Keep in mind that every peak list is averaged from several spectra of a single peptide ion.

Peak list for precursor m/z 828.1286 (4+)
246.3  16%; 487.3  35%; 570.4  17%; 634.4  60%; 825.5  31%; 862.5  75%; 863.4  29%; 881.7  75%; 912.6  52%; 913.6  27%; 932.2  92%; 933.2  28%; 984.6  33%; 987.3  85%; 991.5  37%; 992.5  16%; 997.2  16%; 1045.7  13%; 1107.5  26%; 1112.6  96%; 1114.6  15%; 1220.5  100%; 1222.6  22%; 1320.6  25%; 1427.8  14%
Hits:
* RSENM[+15.9949]IDEDNVQTYGNDTVEASNSIHQVK | 0.90
Peak identities: 246.3 y2; 487.3 b4; 634.4 b5; 825.5 y7; 862.5 b7; 863.4 b7 13C; 881.7 y16 2+; 912.6 y8; 913.6 y8 13C; 932.2 y17 2+; 991.5 b8; 992.5 b8 13C; 1045.7 y19 2+; 1112.6 y10; 1220.5 b10; 1427.8 y13

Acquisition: Sample from Zea mays. MS/MS fragmentation: HCD. The fragment scans are low resolution (about ±0.5 m/z).